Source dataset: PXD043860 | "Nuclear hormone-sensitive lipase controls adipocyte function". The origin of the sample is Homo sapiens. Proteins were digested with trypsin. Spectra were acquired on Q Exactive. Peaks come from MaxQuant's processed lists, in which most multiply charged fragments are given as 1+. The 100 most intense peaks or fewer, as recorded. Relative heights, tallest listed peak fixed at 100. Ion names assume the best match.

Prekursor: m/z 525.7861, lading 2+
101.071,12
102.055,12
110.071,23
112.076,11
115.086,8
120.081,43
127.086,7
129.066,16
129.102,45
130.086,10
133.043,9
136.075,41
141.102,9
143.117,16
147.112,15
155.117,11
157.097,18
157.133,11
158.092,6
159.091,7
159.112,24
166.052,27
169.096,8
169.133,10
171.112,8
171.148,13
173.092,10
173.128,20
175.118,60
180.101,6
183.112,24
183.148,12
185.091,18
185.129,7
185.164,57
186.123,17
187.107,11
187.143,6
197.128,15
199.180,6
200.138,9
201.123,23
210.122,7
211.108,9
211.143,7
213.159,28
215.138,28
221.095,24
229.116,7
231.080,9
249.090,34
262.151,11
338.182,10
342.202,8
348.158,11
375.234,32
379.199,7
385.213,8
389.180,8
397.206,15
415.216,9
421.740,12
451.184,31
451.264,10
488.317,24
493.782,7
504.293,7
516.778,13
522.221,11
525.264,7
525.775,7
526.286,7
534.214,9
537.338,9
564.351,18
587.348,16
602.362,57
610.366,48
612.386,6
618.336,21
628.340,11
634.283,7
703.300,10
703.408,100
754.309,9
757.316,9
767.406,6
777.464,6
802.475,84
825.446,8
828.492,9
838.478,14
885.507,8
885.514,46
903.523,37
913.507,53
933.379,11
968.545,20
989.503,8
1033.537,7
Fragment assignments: y_1 +R 175.12, y_2 +S 262.15, y_3 +L 375.23, y_4 +L 488.32, y_5 +N 602.36, y_6 +T 703.41, y_7 +V 802.48, y_8 +T 903.52, b_2 +M[Oxidation]T 249.09, b_3 +V 348.16, y_1-NH3 158.09, y_8-H2O 885.51, b_2-CH4SO 185.09, b_2-H2O 231.08, a_2 221.10, precursor-CH4SO++ 493.78, precursor-H2O++ 516.78
Putative IDs: {"M[Oxidation]TVTNLLSR": 0.99}
PTMs: oxidation on M1; Chemical formula: C43H79N13O15S; Theoretical neutral mass: 1049.5539 Da; Error: +3.5 ppm; Matched intensity: 32%; Backbone bonds with an ion: 8 of 8; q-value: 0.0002; Source protein: Leiomodin-1 (LMOD1, P29536); Organism: Homo sapiens; Residues whose order the peaks leave open: none